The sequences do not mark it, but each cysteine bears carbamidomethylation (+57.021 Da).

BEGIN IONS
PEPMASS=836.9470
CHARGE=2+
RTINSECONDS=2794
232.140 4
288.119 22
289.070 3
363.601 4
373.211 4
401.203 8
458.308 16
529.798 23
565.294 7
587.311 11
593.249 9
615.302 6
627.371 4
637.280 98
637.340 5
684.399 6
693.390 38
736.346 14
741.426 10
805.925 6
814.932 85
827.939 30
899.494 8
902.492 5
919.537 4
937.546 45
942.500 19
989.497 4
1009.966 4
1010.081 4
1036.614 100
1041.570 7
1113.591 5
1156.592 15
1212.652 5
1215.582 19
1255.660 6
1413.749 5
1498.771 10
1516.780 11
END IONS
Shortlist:
* TGEIVDVPVGPELLGR and a sodium ion in place of a proton (+21.982 Da), position not fixed by the fragments | 90%
From protein: ATP synthase subunit alpha (CTHT_0073120, G0SHR7)
Residues: 132-147
Species: Chaetomium thermophilum
Precursor neutral mass: 1671.879 Da
Fragment matches: y(2) 232.140, y(4) 458.308, y(6) 684.399, y(7) 741.426, y(9) 937.546, y(10) 1036.614, y(11)^2+ 587.311, y(13)^2+ 693.390, b(3) 288.119, b(4) 401.203, b(6) 637.280, b(7) 736.346, b(10) 989.497, b(12) 1215.582, b(15) 1498.771, y(9)-H2O 919.537, y(11)-NH3 1156.592, y(12)-NH3 1255.660, parent-H2O^2+ 827.939

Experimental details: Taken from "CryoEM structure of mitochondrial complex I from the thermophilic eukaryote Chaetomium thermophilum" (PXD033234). This one is from Thermochaetoides thermophila. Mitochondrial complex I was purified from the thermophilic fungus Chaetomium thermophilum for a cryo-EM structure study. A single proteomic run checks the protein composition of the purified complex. Experimental condition: material: purified mitochondrial complex I. For digestion, trypsin was used. The peptide ions were fragmented by HCD; the mass spectrometer was Orbitrap Fusion Lumos.